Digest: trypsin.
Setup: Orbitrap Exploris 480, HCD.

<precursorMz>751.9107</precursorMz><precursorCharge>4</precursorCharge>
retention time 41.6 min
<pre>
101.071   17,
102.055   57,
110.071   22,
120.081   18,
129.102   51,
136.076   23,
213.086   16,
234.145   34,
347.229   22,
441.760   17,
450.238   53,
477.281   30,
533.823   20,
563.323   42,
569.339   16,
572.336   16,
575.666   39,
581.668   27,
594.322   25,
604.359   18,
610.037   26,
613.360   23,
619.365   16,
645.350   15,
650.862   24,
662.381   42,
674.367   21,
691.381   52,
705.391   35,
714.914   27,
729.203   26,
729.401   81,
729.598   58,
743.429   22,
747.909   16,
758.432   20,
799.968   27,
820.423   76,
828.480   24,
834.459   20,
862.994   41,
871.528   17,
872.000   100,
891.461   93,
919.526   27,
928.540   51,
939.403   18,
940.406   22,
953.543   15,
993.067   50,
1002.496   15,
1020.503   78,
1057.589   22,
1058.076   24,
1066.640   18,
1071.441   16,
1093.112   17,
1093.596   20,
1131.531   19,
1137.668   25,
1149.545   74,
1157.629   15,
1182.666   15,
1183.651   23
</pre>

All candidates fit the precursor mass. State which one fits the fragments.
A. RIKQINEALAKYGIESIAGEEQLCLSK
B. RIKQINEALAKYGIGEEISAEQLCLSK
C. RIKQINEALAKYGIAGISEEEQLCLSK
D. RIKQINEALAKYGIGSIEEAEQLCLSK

Answer: D, RIKQINEALAKYGIGSIEEAEQLCLSK.

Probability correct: 99%
Ion assignments: 101.071 [Q immonium]; 102.055 [E immonium]; 129.102 [y1-H2O]; 136.076 [Y immonium]; 234.145 [y2]; 347.229 [y3]; 441.760 [b7++]; 450.238 [y4]; 477.281 [b8++]; 533.823 [b9++]; 563.323 [y5]; 569.339 [b10++]; 581.668 [b16+++]; 619.365 [b17+++]; 662.381 [b18+++]; 691.381 [y6]; 705.391 [b19+++]; 714.914 [b12++]; 743.429 [b13++]; 799.968 [b14++]; 820.423 [y7]; 828.480 [b15++]; 862.994 [b16-H2O++]; 872.000 [b16++]; 891.461 [y8]; 919.526 [b17-H2O++]; 928.540 [b17++]; 953.543 [b8]; 993.067 [b18++]; 1002.496 [y9-H2O]; 1020.503 [y9]; 1057.589 [b19++]; 1066.640 [b9]; 1093.112 [b20++]; 1131.531 [y10-H2O]; 1137.668 [b10]; 1149.545 [y10]; 1157.629 [b21++]